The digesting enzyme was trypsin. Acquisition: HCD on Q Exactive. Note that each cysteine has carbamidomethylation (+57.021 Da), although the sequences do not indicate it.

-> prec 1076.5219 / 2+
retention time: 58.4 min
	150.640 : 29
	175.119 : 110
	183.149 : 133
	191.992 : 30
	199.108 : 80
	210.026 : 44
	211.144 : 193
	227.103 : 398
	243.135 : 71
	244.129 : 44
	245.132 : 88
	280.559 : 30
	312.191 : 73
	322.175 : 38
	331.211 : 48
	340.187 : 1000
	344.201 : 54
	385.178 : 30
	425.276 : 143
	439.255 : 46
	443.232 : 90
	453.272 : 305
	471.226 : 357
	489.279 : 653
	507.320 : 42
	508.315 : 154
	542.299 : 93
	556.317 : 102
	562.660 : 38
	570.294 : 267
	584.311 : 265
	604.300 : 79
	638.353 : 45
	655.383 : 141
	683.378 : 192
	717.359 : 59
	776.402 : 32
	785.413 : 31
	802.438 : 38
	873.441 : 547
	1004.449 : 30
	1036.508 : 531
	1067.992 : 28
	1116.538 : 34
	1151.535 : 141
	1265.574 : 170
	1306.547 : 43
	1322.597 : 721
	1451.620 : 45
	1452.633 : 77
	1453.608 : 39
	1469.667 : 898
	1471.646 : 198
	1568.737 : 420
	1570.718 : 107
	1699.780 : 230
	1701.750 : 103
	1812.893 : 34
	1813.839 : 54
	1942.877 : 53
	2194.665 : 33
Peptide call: LPELMVFGNDYPTADGTGVR [99%]
Theoretical neutral mass: 2151.0307 Da; Precursor error: -0.7 ppm; Precursor neutral mass: 2151.029 Da
Ions assigned: 175.119 -> y1+; 331.211 -> y3+; 489.279 -> y5+; 604.300 -> y6+; 873.441 -> y9+; 1036.508 -> y10+; 1151.535 -> y11+; 1265.574 -> y12+; 1322.597 -> y13+; 1469.667 -> y14+; 1568.737 -> y15+; 1699.780 -> y16+; 211.144 -> b2+; 340.187 -> b3+; 453.272 -> b4+; 584.311 -> b5+; 683.378 -> b6+; 1116.538 -> b10+; 1452.633 -> y14-NH3+; 322.175 -> b3-H2O+; 183.149 -> a2+; 312.191 -> a3+; 425.276 -> a4+; 556.317 -> a5+; 655.383 -> a6+; 199.108 -> int(PT); 227.103 -> int(PE); 243.135 -> int(EL); 245.132 -> int(LM); 344.201 -> int(LMV); 471.226 -> int(PELM); 570.294 -> int(PELMV)